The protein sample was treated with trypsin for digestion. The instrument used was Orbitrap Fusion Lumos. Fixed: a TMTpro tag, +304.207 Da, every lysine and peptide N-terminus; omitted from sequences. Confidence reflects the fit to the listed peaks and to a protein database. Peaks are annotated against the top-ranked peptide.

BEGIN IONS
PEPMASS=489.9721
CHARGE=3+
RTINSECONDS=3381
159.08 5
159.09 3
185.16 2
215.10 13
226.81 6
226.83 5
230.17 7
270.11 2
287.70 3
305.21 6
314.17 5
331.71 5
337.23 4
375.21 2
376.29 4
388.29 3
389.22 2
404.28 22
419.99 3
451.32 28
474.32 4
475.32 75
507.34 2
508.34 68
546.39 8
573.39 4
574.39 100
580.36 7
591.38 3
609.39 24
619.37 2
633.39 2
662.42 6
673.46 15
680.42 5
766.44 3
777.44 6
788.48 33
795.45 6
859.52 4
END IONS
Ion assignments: internal TG at 159.08 | internal VD at 215.10 | intact tag at 305.21 | internal VVD at 314.17 | y4-H2O++ at 331.71 | a1 at 376.29 | y5-H2O++ at 389.22 | b1 at 404.28 | y1 at 451.32 | b2 at 475.32 | y2 at 508.34 | a3 at 546.39 | b3 at 574.39 | y3-H2O at 591.38 | y3 at 609.39 | y4-H2O at 662.42 | b4 at 673.46 | y4 at 680.42 | y5-H2O at 777.44 | b5 at 788.48 | y5 at 795.45 | b6 at 859.52
Matches:
#1 VAVVDATGK 0.99
PTMs: only the fixed ones
Molecular formula: C53[13C]14H116N12[15N]4O19
Calculated monoisotopic mass: 1466.8954 Da
Error: -0.6 ppm
Intensity explained: 87%
Cleavages seen: 8 of 8
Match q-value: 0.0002
Precursor neutral mass: 1466.894 Da
Order not shown by the fragments: none